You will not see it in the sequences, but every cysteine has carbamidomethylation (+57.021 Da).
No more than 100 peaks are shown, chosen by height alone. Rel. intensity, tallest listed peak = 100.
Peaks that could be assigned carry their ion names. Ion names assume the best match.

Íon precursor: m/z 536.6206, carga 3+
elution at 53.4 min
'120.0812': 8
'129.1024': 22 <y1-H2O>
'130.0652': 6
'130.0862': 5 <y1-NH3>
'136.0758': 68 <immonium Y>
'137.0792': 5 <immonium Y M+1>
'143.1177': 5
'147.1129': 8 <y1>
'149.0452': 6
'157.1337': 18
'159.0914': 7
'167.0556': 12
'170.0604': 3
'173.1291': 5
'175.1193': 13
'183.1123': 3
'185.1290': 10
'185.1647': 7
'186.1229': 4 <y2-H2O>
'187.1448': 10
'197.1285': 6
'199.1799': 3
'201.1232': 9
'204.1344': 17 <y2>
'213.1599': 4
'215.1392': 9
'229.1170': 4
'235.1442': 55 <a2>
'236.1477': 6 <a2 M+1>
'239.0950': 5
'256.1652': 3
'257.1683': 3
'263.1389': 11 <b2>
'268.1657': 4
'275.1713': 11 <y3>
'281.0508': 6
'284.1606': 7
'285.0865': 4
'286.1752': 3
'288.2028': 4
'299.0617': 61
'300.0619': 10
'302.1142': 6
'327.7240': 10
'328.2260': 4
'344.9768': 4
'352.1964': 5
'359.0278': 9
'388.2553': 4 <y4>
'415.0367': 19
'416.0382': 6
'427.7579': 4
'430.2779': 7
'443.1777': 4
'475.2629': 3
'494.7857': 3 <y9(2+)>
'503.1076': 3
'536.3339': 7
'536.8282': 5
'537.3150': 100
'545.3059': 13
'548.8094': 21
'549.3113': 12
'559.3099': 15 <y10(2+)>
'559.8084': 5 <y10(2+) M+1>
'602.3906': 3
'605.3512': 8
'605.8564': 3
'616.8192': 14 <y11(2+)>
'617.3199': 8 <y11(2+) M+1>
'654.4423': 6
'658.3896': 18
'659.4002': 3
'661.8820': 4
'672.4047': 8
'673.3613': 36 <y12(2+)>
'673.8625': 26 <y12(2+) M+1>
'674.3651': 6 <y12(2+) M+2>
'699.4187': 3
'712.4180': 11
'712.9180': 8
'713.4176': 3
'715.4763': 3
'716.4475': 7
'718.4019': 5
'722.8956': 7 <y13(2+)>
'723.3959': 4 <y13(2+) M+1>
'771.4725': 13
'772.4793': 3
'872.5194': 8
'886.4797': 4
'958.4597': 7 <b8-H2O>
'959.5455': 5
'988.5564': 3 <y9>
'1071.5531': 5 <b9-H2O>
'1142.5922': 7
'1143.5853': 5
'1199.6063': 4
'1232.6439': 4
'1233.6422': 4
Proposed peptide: YVIDEAERLMLAGK, high, 99%
Mods: none
Elemental formula: C71H118N18O22S
Explained intensity: 35%
Cleavages seen: 9 of 13
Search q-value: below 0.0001
Organism: Frankia alni
Precursor neutral mass: 1606.840 Da
Order taken from the database: A6-M10
Likely co-fragmented peptide: LSTLLDLAAR [z=2] - y1 175.1193, b2 201.1232, y4 430.2779, y5 545.3059, y6 658.3896, y7 771.4725, y8 872.5194

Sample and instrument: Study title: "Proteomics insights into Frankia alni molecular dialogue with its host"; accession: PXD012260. Species of origin: Frankia alni ACN14a. The sample: strain: ACN14a. The enzyme used for digestion was trypsin. Tandem mass spectra were obtained on Q Exactive.